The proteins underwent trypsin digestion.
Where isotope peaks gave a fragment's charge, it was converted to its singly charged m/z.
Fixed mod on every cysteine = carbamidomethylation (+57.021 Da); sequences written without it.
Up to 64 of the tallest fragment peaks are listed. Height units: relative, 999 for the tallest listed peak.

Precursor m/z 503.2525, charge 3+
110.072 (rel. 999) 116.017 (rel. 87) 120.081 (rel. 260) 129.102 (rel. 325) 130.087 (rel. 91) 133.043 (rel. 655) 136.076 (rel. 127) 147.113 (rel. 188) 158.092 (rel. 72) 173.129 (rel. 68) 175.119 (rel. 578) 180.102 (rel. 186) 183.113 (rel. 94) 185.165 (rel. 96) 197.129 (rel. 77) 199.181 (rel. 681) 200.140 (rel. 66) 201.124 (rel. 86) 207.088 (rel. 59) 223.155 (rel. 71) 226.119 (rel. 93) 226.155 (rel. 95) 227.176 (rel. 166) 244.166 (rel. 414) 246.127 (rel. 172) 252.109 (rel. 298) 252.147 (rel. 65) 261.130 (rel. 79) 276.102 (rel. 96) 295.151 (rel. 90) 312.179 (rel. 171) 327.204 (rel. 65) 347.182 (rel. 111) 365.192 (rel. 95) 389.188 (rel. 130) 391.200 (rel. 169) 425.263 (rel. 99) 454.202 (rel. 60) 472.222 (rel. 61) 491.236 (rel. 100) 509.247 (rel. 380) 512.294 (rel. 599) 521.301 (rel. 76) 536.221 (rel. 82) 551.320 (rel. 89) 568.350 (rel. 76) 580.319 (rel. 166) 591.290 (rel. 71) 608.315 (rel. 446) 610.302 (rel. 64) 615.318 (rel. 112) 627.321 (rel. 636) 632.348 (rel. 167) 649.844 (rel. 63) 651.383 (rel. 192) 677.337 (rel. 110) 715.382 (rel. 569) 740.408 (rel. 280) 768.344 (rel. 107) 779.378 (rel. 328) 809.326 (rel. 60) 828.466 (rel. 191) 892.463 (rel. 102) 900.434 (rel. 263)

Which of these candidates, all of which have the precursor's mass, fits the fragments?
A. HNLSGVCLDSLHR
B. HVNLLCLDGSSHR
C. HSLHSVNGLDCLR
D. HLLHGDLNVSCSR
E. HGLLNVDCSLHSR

A, sequence HNLSGVCLDSLHR. Matched b and y ions by option: 12 for A, 2 for B, 1 for C, 1 for D and 2 for E.

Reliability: very high, 99%
Explained peaks: Imm-H (110.072) | Imm-C(cam) (133.043) | y5 (627.321) | y4 (512.294) | y1 (175.119) | b6 (608.315) | b5 (509.247) | b2 (252.109) | y6 (740.408) | y7 (900.434) | y2 (312.179) | a6 (580.319) | b3-H2O (347.182) | y12-NH3++ (677.337) | b7 (768.344) | b5-H2O (491.236) | y3 (425.263) | b3 (365.192) | internal LS-H2O (183.113) | y2-NH3 (295.151) | internal LS (201.124) | y1-NH3 (158.092) | b6-NH3 (591.290) | internal LS-CO (173.129)